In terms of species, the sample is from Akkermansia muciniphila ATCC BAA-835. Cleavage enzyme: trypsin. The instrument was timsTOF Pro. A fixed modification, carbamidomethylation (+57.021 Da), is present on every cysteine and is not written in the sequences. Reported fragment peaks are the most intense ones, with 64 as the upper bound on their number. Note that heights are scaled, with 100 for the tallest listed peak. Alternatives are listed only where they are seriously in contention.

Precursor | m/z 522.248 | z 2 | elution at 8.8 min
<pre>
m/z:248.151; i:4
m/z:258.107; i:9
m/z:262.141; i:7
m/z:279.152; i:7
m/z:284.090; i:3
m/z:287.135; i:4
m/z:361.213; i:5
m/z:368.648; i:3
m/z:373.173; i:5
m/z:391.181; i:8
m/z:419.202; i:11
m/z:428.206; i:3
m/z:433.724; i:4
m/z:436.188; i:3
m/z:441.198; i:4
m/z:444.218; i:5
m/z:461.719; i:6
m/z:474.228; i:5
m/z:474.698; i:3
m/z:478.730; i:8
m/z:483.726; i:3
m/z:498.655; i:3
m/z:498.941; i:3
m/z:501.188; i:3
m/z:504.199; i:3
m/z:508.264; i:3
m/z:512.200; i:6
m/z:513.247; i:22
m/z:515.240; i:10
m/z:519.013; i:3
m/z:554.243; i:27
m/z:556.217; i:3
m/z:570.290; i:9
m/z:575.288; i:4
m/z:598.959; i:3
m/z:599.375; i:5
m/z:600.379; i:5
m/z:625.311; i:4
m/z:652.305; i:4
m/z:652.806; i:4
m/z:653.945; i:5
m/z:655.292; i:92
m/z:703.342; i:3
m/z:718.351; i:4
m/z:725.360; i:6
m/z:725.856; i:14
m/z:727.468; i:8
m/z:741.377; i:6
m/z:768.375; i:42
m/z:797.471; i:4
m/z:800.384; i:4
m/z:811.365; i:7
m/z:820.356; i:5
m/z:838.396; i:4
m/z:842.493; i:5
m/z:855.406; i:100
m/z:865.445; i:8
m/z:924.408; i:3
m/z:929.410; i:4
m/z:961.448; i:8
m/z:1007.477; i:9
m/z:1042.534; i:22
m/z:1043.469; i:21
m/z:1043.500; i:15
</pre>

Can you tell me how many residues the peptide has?
9 residues.

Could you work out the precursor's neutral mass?
The expression (m/z − 1.00728) × 2 evaluates to 1042.481 Da.

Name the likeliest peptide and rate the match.
STSITYEDK
Probability correct: 0.99

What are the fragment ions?
262.141 y2 | 391.181 y3 | 554.243 y4 | 655.292 y5 | 768.375 y6 | 855.406 y7 | 428.206 y7++ | 478.730 y8++ | 373.173 y3-H2O | 419.202 y7-H2O++ | 258.107 b3-H2O

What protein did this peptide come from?
Type II and III secretion system protein (Amuc_1638, B2UM14), residues 757 to 765.